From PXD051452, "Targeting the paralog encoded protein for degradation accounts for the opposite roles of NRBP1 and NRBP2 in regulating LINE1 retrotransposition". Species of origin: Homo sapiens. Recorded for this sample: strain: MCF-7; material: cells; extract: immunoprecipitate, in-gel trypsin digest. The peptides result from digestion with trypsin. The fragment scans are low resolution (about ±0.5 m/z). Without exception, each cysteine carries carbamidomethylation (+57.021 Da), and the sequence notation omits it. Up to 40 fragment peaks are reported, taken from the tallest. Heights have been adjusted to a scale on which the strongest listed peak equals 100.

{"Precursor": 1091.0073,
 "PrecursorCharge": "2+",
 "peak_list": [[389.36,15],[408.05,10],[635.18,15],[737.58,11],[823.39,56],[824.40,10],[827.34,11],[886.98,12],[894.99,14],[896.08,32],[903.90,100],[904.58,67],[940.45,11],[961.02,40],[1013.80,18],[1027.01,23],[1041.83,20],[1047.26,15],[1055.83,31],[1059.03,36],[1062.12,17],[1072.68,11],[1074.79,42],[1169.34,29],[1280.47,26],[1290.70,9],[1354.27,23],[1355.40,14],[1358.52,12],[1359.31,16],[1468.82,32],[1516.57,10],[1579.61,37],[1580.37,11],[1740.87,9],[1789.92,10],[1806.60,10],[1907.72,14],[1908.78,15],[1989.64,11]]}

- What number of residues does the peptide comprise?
  19 residues long.

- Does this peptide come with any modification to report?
  Yes, this peptide carries oxidation on M15.

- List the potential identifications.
  1. FINPIQNGQCADSTM(+15.99)VDVR (99%)

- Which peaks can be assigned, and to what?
  m/z 389.36: y3
m/z 635.18: y5
m/z 823.39: y7
m/z 824.40: y7 13C
m/z 827.34: b7
m/z 894.99: y16-18^2+
m/z 903.90: y16^2+
m/z 961.02: y17^2+
m/z 1169.34: y10
m/z 1280.47: y11-17
m/z 1354.27: y12
m/z 1355.40: y12 13C
m/z 1358.52: b12
m/z 1468.82: y13
m/z 1579.61: y14-17
m/z 1806.60: y16
m/z 1907.72: b17
m/z 1908.78: b17 13C
m/z 1989.64: b18-17

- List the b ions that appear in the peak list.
  b7, b12 and b17.

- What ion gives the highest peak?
  m/z: 903.90 | Ion: y16^2+ | Description: the last 16 residues (PIQNGQCADSTMVDVR), charge 2+

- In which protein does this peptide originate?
  Transcriptional regulator ATRX (ATRX, P46100), residues 1780 to 1798.

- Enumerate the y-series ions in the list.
  y3, y5, y7, y10, y12, y13, y16 and y17.